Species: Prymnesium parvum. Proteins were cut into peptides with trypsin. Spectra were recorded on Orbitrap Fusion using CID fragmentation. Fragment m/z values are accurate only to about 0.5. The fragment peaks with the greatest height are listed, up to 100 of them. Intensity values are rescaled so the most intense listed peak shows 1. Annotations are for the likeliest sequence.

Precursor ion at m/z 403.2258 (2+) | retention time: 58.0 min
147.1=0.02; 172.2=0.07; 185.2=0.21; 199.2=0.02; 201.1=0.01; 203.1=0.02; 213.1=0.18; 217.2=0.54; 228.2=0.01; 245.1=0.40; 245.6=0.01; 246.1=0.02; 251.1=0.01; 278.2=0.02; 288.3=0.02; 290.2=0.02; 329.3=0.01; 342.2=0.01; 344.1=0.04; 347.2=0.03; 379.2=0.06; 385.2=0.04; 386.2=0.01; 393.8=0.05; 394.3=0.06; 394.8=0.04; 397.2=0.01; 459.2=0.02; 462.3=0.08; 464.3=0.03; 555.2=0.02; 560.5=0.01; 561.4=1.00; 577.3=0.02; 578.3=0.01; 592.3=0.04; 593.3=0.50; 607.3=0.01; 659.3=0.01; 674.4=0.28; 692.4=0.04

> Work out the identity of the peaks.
{"y3+ +LSK": 347.2, "y4+ +D": 462.3, "y5+ +V": 561.4, "y6+ +L": 674.4, "b2+ +ML": 245.1, "b3+ +V": 344.1, "a2+": 217.2, "precursor-H2O++": 394.3}

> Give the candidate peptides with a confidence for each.
MLVDLSK
ID confidence: almost certain, 99%

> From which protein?
T-complex protein 1 subunit delta (AB1Y20_014636, A0AB34IE59), residues 98 to 104.

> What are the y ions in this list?
y3, y4, y5 and y6.